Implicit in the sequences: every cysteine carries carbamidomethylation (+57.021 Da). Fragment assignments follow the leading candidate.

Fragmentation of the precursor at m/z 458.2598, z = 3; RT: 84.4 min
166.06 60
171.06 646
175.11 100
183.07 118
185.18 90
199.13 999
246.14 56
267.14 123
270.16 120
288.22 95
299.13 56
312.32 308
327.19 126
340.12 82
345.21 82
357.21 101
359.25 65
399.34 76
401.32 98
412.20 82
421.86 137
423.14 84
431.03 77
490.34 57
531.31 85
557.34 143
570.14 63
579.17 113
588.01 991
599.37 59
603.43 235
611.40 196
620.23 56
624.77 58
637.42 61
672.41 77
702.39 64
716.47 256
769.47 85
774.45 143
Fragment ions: 171.06 = a2, 175.11 = y1, 199.13 = b2, 312.32 = b3, 359.25 = y3-H2O, 399.34 = b4, 531.31 = y9²⁺, 588.01 = y10²⁺, 599.37 = b6, 611.40 = y5, 637.42 = y11²⁺, 774.45 = y6
Match: VVISSIYPHTTR
Chance of being right: 0.99
Alternative assignments: none found
Modifications: none; Formula: C62H101N17O18; Calculated mass: 1371.7510 Da; Precursor error: +4.7 ppm; Intensity explained: 57%; Backbone bonds with an ion: 7 of 11; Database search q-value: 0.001; Precursor neutral mass: 1371.758 Da; Residues the ladder does not order: S5-I6, P8-T11

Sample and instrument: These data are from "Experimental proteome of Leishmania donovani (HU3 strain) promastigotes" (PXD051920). The material is from Leishmania donovani. Experimental condition: strain: HU3; material: promastigote cells; time: mid-logarithmic growth phase; medium: RPMI with 10% fetal bovine serum and hemin. Protease used: trypsin. The mass spectrometer used for acquisition was LTQ Orbitrap Velos. Expect fragment mass errors of up to 0.5 m/z.